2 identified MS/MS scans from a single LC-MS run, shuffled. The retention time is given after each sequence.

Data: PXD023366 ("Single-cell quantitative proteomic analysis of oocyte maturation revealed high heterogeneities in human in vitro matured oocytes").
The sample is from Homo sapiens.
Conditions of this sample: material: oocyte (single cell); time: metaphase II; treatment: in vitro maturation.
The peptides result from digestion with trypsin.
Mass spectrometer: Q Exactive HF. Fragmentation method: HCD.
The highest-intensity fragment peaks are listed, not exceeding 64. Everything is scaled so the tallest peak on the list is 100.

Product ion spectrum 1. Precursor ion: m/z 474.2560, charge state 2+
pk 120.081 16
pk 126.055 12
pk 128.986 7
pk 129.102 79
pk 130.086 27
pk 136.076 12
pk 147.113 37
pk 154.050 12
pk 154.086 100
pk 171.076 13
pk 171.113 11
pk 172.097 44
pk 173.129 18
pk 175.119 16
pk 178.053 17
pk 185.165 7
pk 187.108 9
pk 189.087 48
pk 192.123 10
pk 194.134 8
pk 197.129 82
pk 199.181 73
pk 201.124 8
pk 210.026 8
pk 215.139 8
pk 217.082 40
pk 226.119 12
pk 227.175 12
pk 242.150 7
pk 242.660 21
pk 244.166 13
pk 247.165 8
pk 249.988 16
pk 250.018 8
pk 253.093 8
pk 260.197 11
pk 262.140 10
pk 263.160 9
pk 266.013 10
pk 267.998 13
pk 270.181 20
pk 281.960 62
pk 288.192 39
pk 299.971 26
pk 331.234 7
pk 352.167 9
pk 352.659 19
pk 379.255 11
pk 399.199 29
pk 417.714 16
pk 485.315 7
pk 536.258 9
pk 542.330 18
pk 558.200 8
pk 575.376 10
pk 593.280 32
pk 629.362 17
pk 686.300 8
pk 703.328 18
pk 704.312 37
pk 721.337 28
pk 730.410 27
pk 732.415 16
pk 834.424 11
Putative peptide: LLQGHHDK 99%
Identified fragments: 129.10 -> y1-18, 130.09 -> y1-17, 147.11 -> y1, 199.18 -> a2, 227.18 -> b2, 262.14 -> y2, 352.17 -> y6-18^2, 352.66 -> y6-17^2, 399.20 -> y3, 417.71 -> y7^2, 536.26 -> y4, 593.28 -> y5, 703.33 -> y6-18, 704.31 -> y6-17, 721.34 -> y6, 834.42 -> y7
Eluted at 8.1 min

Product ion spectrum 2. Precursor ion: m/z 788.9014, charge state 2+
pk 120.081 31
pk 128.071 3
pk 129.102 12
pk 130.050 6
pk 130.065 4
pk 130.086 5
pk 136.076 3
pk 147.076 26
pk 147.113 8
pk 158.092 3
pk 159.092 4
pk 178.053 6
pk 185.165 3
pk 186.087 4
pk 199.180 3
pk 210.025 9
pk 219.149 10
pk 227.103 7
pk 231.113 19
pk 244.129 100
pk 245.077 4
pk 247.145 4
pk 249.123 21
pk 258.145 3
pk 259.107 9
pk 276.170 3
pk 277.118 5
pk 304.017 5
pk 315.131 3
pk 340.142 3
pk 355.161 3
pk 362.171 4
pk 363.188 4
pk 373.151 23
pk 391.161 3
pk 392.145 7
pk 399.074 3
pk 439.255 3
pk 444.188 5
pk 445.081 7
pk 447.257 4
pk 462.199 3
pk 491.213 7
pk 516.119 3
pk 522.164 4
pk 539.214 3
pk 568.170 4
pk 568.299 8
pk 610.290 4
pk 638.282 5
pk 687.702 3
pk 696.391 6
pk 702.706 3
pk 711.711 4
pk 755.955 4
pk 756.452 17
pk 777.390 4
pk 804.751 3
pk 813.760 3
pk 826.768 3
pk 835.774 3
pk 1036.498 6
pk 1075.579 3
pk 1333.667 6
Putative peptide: VFDEFKPLVEEPQ 99%
Identified fragments: 120.08 -> immonium F, 130.05 -> y1-17, 147.08 -> y1, 219.15 -> a2, 227.10 -> y2-17, 244.13 -> y2, 245.08 -> int. DE, 247.15 -> b2, 249.12 -> int. EF-28, 259.11 -> int. EF-18, 276.17 -> int. FK, 277.12 -> int. EF, 355.16 -> y3-18, 362.17 -> b3, 392.15 -> int. FDE, 439.26 -> int. PLVE, 491.21 -> b4, 539.21 -> int. FDEF, 568.30 -> int. PLVEE, 610.29 -> a5, 638.28 -> b5, 1075.58 -> b9, 1333.67 -> b11
Eluted at 58.2 min